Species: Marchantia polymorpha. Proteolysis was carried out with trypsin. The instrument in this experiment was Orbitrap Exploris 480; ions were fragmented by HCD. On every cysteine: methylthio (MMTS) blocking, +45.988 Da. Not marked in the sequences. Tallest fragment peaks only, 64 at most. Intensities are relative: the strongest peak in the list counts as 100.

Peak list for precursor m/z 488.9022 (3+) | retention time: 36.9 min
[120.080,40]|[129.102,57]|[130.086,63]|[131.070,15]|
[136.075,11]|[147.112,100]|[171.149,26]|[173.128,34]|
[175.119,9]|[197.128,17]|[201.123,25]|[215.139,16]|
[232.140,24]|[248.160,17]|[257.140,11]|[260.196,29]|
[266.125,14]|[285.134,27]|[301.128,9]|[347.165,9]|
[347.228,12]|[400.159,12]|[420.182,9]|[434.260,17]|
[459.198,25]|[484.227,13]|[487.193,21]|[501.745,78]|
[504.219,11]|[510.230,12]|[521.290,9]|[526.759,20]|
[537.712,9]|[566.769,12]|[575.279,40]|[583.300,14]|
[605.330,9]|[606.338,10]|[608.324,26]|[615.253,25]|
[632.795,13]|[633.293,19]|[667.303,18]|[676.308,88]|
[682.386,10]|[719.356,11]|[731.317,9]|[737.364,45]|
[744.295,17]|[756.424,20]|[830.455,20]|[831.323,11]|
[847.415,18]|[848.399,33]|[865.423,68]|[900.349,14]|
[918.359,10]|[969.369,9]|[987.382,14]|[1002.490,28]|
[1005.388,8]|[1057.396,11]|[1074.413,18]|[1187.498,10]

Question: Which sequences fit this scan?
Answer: ISDFHQESSSSLK
Est. probability: 99%

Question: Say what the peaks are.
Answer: imm F at 120.080, y(1)-H2O at 129.102, y(1)-NH3 at 130.086, y(1) at 147.112, a(2) at 173.128, b(2) at 201.123, internal-FH-CO at 257.140, y(2) at 260.196, internal-HQ at 266.125, internal-FH at 285.134, y(3) at 347.228, internal-DFH at 400.159, y(4) at 434.260, internal-SDFH at 487.193, y(9)^2 at 501.745, y(5) at 521.290, y(10)-NH3^2 at 566.769, y(10)^2 at 575.279, y(6) at 608.324, y(11)^2 at 632.795, y(11)^2 M+1 at 633.293, y(12)-H2O^2 at 667.303, y(12)^2 at 676.308, y(7)-H2O at 719.356, y(7) at 737.364, y(8)-H2O at 847.415, y(8)-NH3 at 848.399, y(8) at 865.423, y(9) at 1002.490, b(11)-H2O at 1187.498